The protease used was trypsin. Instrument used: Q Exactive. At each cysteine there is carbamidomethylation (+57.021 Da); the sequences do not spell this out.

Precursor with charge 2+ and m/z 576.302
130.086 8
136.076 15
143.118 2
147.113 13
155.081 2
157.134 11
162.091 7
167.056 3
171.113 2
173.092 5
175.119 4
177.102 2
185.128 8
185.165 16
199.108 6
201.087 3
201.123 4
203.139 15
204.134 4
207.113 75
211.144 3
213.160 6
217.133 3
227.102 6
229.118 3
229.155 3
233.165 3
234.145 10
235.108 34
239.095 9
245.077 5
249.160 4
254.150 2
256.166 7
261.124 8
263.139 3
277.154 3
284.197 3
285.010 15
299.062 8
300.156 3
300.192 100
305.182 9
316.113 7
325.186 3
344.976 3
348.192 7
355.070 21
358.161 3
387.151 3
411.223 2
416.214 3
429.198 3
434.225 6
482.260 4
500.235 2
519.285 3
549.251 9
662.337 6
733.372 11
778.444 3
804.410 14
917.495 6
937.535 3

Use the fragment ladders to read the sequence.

From precursor m/z 576.302 and charge 2+, the neutral mass comes to 1150.589 Da.

Starting from water plus a proton (19.018), the y series reads from the C-terminus:
y1 147.113: +128.095 = K
y2 234.145: +87.032 = S
y3 305.182: +71.037 = A
y4 434.225: +129.043 = E
y5 549.251: +115.026 = D
y6 662.337: +113.086 = L/I
y7 733.372: +71.035 = A
y8 804.410: +71.038 = A
y9 917.495: +113.085 = L/I
Going from the last y ion to the whole peptide (MH+): 234.10 = possibly A + Y, or F + S, or H + P

b ladder as read from the N-terminus, with a proton (1.007) as the base:
b2 235.108: +234.101 = possibly A + Y, or F + S, or H + P
b3 348.192: +113.084 = L/I

Combined: <gap 234.101>LAALDEASK. These steps give only the mass of each gap. Leu and Ile weigh the same, so both are written L.

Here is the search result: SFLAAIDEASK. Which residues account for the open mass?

- SF: calculated 234.100, observed 234.101
Peptide mass: 1150.587 Da (calculated).

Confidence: very strong
Labelled peaks: 130.086 y1-17; 147.113 y1; 207.113 a2; 234.145 y2; 235.108 b2; 256.166 internal LAA; 300.156 internal AID; 305.182 y3; 316.113 internal DEA; 348.192 b3; 358.161 internal IDE; 416.214 y4-18; 429.198 internal AIDE; 434.225 y4; 549.251 y5; 662.337 y6; 733.372 y7; 804.410 y8; 917.495 y9